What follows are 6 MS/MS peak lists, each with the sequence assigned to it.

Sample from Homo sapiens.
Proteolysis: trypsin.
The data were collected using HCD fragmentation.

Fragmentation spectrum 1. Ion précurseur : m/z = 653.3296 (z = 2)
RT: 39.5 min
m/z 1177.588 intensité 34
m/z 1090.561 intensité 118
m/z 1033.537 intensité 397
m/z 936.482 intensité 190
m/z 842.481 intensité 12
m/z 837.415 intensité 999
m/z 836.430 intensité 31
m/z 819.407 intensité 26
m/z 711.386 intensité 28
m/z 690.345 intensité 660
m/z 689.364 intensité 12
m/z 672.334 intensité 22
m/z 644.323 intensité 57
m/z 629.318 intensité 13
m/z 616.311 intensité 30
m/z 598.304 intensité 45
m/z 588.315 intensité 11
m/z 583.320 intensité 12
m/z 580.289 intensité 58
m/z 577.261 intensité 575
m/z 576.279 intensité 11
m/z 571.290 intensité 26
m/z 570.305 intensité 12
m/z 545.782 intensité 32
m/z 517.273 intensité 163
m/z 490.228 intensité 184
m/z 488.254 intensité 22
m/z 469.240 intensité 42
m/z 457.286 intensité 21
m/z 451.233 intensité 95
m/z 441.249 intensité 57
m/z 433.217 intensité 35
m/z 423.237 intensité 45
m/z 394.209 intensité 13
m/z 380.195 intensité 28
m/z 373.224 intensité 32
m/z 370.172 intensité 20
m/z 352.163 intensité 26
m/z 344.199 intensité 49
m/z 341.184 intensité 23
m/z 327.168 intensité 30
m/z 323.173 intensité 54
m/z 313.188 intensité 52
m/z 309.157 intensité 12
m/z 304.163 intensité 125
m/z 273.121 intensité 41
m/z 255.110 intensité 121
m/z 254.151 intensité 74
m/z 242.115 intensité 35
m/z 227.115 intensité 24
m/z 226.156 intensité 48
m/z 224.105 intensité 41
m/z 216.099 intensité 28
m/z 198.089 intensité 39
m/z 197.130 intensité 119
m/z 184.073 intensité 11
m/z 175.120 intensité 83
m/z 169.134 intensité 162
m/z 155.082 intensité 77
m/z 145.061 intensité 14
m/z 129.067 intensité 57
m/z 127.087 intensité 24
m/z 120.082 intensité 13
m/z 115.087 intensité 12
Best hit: AGSGPVFLSGQ(+0.98)ER
Confidence: very high, 99%
Modifications: deamidation on Q11
Calculated mass: 1304.6361 Da
Bonds covered: 10 of 12
Measured neutral mass: 1304.645 Da
Peaks accounted for:
175.120 → y1
304.163 → y2
490.228 → y4
577.261 → y5
690.345 → y6
837.415 → y7
936.482 → y8
1033.537 → y9
517.273 → y9(2+)
1090.561 → y10
545.782 → y10(2+)
1177.588 → y11
129.067 → b2
216.099 → b3
273.121 → b4
370.172 → b5
469.240 → b6
616.311 → b7
672.334 → y6-H2O
819.407 → y7-H2O
580.289 → y11-H2O(2+)
198.089 → b3-H2O
255.110 → b4-H2O
352.163 → b5-H2O
451.233 → b6-H2O
598.304 → b7-H2O
711.386 → b8-H2O
441.249 → a6
588.315 → a7
644.323 → parent-H2O(2+)
127.087 → int GP-CO
145.061 → int GS
155.082 → int GP
169.134 → int PV-CO
197.130 → int PV
224.105 → int SGP-H2O
242.115 → int SGP
254.151 → int GPV
341.184 → int SGPV
344.199 → int PVF
457.286 → int PVFL
120.082 → imm F

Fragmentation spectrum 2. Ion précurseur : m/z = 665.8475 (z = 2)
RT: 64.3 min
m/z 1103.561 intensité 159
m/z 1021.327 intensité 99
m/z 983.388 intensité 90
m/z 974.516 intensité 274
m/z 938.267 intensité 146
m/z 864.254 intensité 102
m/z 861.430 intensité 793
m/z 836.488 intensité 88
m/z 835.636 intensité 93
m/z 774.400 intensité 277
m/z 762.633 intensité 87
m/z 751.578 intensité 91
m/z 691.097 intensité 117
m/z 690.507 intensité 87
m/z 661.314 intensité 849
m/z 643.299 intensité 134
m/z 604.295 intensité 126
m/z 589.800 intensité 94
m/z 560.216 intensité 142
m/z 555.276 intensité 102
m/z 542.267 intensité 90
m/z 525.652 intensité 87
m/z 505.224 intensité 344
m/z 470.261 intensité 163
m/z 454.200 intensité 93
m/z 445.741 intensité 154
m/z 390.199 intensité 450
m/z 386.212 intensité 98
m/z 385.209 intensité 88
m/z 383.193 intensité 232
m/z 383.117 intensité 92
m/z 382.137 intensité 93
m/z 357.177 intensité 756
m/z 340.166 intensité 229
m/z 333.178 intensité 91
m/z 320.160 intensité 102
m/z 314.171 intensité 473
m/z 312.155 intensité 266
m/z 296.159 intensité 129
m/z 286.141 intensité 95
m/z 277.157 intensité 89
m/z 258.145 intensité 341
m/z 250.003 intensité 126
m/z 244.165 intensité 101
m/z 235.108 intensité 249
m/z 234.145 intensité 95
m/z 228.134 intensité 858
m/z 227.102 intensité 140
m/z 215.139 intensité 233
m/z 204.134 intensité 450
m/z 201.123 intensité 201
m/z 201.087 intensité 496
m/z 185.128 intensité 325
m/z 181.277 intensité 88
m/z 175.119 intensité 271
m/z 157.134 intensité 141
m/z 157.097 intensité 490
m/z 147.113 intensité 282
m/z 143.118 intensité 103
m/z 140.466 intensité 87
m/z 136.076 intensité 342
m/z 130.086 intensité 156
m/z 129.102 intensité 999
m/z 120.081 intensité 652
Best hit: (+43.01)-LAEISLGVDGEGK
Confidence: very high, 99%
Modifications: carbamylation on the N-terminus
Calculated mass: 1329.6776 Da
Bonds covered: 12 of 12
Measured neutral mass: 1329.680 Da
Peaks accounted for:
147.113 → y1
204.134 → y2
333.178 → y3
390.199 → y4
505.224 → y5
604.295 → y6
661.314 → y7
774.400 → y8
861.430 → y9
974.516 → y10
1103.561 → y11
157.097 → b1
228.134 → b2
357.177 → b3
470.261 → b4
130.086 → y1-NH3
643.299 → y7-H2O
129.102 → a1
201.087 → int AE
201.123 → int IS
258.145 → int SLG
296.159 → int AEI-H2O
314.171 → int AEI
385.209 → int LGVD

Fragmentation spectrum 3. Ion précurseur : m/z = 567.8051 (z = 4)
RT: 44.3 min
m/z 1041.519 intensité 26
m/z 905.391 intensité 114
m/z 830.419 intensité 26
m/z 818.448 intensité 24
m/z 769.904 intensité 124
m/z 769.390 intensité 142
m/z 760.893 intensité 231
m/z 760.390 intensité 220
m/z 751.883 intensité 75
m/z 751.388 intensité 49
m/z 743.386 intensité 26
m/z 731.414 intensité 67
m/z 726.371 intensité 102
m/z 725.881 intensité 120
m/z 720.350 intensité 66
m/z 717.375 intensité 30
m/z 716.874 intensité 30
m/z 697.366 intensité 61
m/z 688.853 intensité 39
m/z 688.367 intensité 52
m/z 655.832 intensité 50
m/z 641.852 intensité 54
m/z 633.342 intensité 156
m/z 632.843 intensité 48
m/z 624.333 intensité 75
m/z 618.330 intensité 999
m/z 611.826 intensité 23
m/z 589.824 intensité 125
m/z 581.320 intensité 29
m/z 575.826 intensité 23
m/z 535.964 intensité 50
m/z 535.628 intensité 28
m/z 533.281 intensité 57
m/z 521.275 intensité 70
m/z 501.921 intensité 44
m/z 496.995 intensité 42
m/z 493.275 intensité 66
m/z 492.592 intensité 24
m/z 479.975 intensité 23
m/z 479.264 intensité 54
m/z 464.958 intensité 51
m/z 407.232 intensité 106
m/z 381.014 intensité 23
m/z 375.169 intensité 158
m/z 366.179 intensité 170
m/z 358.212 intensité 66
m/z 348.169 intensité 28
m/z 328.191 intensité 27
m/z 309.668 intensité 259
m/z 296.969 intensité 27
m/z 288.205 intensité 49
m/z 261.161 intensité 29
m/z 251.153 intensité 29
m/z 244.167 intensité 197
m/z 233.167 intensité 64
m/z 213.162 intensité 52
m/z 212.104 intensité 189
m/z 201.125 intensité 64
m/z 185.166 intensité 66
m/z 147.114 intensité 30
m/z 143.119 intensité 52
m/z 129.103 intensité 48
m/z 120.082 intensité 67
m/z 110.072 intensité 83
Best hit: DLHLKGYHTLSQGSLPNYPK
Confidence: very high, 99%
Modifications: none
Calculated mass: 2267.1699 Da
Bonds covered: 13 of 19
Measured neutral mass: 2267.191 Da
Peaks accounted for:
147.114 → y1
244.167 → y2
407.232 → y3
521.275 → y4
618.330 → y5
309.668 → y5(2+)
731.414 → y6
818.448 → y7
366.179 → b3
479.264 → b4
533.281 → b9(2+)
589.824 → b10(2+)
633.342 → b11(2+)
697.366 → b12(2+)
725.881 → b13(2+)
769.390 → b14(2+)
129.103 → y1-H2O
348.169 → b3-H2O
624.333 → b11-H2O(2+)
688.367 → b12-H2O(2+)
688.853 → b12-NH3(2+)
716.874 → b13-H2O(2+)
760.390 → b14-H2O(2+)
201.125 → a2
212.104 → int PN
251.153 → int LH
375.169 → int PNY
110.072 → imm H
717.375 → b13-H2O(2+) isotope
760.893 → b14-H2O(2+) isotope

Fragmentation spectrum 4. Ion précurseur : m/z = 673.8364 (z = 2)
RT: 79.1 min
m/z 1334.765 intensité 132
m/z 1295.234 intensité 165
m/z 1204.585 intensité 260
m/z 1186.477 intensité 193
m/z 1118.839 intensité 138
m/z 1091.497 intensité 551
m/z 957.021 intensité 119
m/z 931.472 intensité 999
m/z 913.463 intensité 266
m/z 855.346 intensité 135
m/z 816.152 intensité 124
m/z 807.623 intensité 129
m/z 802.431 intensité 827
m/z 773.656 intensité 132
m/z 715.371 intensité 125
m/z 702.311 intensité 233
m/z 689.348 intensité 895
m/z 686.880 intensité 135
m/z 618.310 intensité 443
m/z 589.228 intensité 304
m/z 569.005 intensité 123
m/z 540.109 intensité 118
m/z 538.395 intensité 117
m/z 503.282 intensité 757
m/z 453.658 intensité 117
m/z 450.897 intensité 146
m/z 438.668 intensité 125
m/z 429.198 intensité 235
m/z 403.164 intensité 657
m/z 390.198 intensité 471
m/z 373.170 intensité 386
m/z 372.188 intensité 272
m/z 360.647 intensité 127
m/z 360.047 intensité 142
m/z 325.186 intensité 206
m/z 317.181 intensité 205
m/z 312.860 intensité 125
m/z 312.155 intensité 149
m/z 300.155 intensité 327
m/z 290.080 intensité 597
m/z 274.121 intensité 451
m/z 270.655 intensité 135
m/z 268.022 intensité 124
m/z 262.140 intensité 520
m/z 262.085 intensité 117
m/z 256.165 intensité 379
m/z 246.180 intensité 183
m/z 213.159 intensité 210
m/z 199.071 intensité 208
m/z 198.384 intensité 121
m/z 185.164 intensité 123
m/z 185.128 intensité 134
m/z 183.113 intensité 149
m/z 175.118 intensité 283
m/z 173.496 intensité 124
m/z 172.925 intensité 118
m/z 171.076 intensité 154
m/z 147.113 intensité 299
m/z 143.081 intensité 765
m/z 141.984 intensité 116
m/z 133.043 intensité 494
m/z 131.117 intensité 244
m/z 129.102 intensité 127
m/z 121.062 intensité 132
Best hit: (+43.01)-VLC(+57.02)ELADLQDK
Confidence: very high, 99%
Modifications: carbamylation on the N-terminus and carbamidomethylation on C3
Calculated mass: 1345.6548 Da
Bonds covered: 10 of 10
Measured neutral mass: 1345.658 Da
Peaks accounted for:
147.113 → y1
262.140 → y2
390.198 → y3
503.282 → y4
618.310 → y5
689.348 → y6
802.431 → y7
931.472 → y8
1091.497 → y9
1204.585 → y10
143.081 → b1
256.165 → b2
129.102 → y1-H2O
372.188 → y3-H2O
373.170 → y3-NH3
913.463 → y8-H2O
185.128 → int LA
262.085 → int C(+57.02)E-CO
274.121 → int LC(+57.02)
290.080 → int C(+57.02)E
300.155 → int LAD
403.164 → int LC(+57.02)E
429.198 → int ELAD
133.043 → imm C(cam)

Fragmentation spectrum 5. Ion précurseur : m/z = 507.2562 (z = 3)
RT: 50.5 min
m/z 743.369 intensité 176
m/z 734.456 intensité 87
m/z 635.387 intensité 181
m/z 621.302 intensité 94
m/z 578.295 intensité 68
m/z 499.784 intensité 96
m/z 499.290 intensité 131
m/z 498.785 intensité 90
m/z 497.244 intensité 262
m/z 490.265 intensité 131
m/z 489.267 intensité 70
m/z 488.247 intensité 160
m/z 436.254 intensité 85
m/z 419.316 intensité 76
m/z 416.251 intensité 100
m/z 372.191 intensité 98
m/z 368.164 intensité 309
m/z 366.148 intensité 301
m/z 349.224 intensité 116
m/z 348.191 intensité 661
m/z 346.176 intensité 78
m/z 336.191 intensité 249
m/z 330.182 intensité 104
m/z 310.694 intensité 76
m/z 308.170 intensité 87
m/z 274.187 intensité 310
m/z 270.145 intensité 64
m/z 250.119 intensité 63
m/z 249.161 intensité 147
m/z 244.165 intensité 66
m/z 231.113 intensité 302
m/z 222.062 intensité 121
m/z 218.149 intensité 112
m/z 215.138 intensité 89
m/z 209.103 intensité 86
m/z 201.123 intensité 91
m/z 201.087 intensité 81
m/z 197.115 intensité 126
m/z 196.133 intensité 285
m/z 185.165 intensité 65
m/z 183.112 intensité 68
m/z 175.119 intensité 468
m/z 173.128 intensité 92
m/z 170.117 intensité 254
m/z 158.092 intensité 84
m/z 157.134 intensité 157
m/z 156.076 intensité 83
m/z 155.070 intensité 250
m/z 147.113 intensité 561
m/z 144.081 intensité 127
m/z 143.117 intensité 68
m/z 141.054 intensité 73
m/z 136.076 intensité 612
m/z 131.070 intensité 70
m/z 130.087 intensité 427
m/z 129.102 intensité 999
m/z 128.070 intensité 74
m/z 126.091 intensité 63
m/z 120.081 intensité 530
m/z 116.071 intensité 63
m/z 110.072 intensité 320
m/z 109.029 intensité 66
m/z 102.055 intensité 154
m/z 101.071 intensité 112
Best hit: QFAEM(+15.99)YVAKFAAK
Confidence: high, 90%
Modifications: oxidation on M5
Calculated mass: 1518.7541 Da
Bonds covered: 5 of 12
Measured neutral mass: 1518.747 Da
Peaks accounted for:
147.113 → y1
218.149 → y2
436.254 → y4
635.387 → y6
734.456 → y7
129.102 → y1-H2O
130.087 → y1-NH3
201.123 → y2-NH3
578.295 → y10-H2O(2+)
101.071 → a1
102.055 → imm E
120.081 → imm F
136.076 → imm Y

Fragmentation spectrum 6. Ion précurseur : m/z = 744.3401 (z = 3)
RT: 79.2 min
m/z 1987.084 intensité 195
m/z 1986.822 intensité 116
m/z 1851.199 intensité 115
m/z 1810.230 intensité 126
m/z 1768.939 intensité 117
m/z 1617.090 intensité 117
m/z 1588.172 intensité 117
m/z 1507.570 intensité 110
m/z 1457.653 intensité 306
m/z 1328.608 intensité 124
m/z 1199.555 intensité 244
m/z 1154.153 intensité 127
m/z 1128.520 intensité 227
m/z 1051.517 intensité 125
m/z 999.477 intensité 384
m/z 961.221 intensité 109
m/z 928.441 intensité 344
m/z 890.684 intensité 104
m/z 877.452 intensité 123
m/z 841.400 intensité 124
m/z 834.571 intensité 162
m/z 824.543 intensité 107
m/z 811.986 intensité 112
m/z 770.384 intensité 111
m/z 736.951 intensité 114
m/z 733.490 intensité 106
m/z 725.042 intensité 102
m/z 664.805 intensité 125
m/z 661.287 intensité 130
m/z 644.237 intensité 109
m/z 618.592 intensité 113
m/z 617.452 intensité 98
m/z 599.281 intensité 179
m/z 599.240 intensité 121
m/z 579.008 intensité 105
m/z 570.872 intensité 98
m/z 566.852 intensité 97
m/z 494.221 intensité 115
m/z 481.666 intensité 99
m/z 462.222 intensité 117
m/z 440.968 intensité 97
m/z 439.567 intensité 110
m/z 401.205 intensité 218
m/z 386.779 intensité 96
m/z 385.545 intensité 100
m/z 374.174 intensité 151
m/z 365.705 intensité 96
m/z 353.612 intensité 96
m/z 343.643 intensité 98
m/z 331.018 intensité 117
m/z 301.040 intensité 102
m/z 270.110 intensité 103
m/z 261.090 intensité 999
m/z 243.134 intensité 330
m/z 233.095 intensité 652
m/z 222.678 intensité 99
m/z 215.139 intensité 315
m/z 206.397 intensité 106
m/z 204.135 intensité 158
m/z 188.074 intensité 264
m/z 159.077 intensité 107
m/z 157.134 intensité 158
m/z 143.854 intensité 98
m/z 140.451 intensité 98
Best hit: MELQ(+0.98)SALEEAEASLEHEEGK
Confidence: very high, 98%
Modifications: deamidation on Q4
Calculated mass: 2229.9947 Da
Bonds covered: 13 of 19
Measured neutral mass: 2229.998 Da
Peaks accounted for:
204.135 → y2
462.222 → y4
599.281 → y5
841.400 → y7
928.441 → y8
999.477 → y9
1128.520 → y10
1199.555 → y11
1328.608 → y12
664.805 → y12(2+)
1457.653 → y13
261.090 → b2
374.174 → b3
661.287 → b6
233.095 → a2
159.077 → int SA
215.139 → int EL-CO
243.134 → int EL
401.205 → int LQ(+0.98)SA